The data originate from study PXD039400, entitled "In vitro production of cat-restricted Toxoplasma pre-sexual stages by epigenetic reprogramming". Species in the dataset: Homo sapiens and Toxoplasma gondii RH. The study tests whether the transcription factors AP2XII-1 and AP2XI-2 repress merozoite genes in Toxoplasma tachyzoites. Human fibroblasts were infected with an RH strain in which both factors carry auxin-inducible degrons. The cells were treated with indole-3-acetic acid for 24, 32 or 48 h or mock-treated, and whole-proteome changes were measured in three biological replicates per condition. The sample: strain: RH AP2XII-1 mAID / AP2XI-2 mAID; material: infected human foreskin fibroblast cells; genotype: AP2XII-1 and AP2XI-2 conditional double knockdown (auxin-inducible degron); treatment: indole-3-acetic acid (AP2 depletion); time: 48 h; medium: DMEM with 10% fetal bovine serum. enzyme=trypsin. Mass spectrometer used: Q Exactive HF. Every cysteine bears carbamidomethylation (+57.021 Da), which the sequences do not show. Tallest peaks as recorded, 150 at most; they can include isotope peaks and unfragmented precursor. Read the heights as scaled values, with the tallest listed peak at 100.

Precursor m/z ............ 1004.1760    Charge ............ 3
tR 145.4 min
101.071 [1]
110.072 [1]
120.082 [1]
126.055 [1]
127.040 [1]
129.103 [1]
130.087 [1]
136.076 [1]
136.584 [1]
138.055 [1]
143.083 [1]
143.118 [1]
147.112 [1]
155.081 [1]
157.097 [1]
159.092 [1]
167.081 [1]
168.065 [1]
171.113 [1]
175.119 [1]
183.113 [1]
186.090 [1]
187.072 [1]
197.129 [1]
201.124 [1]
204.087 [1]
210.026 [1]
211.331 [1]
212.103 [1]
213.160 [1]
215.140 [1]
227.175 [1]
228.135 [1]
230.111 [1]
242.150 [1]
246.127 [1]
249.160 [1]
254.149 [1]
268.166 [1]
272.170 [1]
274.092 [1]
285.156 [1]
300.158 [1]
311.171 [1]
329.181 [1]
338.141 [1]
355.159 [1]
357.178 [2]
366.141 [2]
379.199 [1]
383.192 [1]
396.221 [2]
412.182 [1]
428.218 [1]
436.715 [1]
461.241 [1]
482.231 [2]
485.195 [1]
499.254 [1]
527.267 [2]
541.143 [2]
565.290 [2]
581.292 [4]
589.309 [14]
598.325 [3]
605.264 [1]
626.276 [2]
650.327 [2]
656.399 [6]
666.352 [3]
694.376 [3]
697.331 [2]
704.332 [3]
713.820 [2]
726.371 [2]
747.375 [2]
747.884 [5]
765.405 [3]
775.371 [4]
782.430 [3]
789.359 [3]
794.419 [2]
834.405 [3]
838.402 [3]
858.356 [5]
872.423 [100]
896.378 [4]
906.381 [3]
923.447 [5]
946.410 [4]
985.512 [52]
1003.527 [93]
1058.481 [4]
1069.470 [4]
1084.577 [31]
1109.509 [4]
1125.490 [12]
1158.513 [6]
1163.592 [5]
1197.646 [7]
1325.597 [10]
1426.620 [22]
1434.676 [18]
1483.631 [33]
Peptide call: VANELALASPQSGDGSTQSLVLPADGAAAGSR
Certainty: probable, 90%
Chemical formula: C125H208N38O48
Monoisotopic mass: 3009.5003 Da
Mass error: +1.9 ppm
Matched intensity: 45%
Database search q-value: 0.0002
Order taken from the database: V1-A2, E4-A6, L7-A8, S9-S19, G26-A27, A28-S31
Identified fragments: 175.119 = y1; 461.241 = y5; 589.309 = y7; 704.332 = y8; 775.371 = y9; 872.423 = y10; 436.715 = y10++; 985.512 = y11; 1084.577 = y12; 1197.646 = y13; 171.113 = b2; 285.156 = b3; 598.325 = b6; 782.430 = b8; 581.292 = b6-NH3; 694.376 = b7-NH3; 765.405 = b8-NH3; 1163.592 = b12-H2O; 143.118 = a2; 143.083 = internal AA; 183.113 = internal SL-H2O; 187.072 = internal AD; 201.124 = internal SL; 213.160 = internal LV; 311.171 = internal QSL-H2O; 329.181 = internal QSL; 357.178 = internal NEL; 412.182 = internal PADGA; 428.218 = internal ANEL; 101.071 = Imm-Q